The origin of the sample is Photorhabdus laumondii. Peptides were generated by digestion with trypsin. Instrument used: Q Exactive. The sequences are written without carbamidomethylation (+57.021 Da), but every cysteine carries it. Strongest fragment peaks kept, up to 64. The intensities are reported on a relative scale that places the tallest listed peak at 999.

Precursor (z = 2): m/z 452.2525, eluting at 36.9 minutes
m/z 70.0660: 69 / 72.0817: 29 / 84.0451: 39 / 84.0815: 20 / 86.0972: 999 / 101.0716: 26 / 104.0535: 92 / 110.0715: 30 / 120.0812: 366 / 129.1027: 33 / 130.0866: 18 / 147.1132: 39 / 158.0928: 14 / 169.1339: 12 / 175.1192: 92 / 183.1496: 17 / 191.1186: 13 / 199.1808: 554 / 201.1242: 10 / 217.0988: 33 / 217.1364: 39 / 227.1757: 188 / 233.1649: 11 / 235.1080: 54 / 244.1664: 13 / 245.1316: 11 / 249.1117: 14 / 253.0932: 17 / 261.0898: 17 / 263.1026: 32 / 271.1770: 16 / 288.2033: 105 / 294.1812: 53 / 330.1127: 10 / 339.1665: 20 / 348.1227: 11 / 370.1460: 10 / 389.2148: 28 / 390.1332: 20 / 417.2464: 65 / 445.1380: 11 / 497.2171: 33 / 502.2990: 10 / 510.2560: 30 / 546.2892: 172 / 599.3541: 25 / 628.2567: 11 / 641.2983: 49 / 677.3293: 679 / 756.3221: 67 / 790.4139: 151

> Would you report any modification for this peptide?
Nope.

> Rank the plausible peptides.
LLMEELR
ID confidence: 99%
Other contenders: nothing close

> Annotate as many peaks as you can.
84.05 immonium E-H2O; 86.10 immonium L/I; 104.05 immonium M; 158.09 y1-NH3; 175.12 y1; 199.18 a2; 217.14 LM-CO internal; 227.18 b2; 245.13 LM internal; 261.09 ME internal; 271.18 y2-NH3; 288.20 y2; 339.17 y5^2+; 390.13 MEE internal; 417.25 y3; 546.29 y4; 677.33 y5; 790.41 y6

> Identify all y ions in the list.
y1, y2, y3, y4, y5 and y6.

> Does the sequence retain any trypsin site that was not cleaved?
It has none.

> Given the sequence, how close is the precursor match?
We calculate m/z 452.2520, so the error is +1.0 ppm.